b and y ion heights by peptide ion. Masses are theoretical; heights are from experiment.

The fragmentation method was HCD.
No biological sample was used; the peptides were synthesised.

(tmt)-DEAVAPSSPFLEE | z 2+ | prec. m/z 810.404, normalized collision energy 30
277.103	5	y_2
345.197	8	b_1
390.187	7	y_3
474.240	4	b_2
545.277	14	b_3
634.308	25	y_5
644.345	42	b_4
715.382	100	b_5
721.340	4	y_6
812.435	3	b_6
899.467	12	b_7
905.425	13	y_8
976.462	4	y_9
986.499	40	b_8
1230.620	14	b_10
1343.704	7	b_11

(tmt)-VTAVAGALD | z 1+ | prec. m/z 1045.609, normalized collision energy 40
247.129	2	y_2
329.239	63	b_1
430.286	91	b_2
501.323	100	b_3
600.392	37	b_4
671.429	17	b_5
728.450	20	b_6
799.488	3	b_7

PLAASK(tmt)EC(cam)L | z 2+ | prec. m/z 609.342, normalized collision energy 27
211.144	51	b_2
282.181	48	b_3
292.133	19	y_2
353.218	29	b_4
399.258	11	b_6^2
463.779	21	b_7^2
504.273	31	y_7^2
543.794	42	b_8^2
560.815	16	y_8^2
778.433	21	y_4
865.465	54	y_5
936.502	52	y_6
1007.539	100	y_7
1120.623	12	y_8

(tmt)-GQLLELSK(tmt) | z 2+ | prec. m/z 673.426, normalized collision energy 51
287.192	53	b_1
376.276	11	y_1
415.250	100	b_2
463.308	13	y_2
528.334	47	b_3
576.392	6	y_3
641.418	19	b_4
705.434	3	y_4
770.461	12	b_5
818.518	1	y_5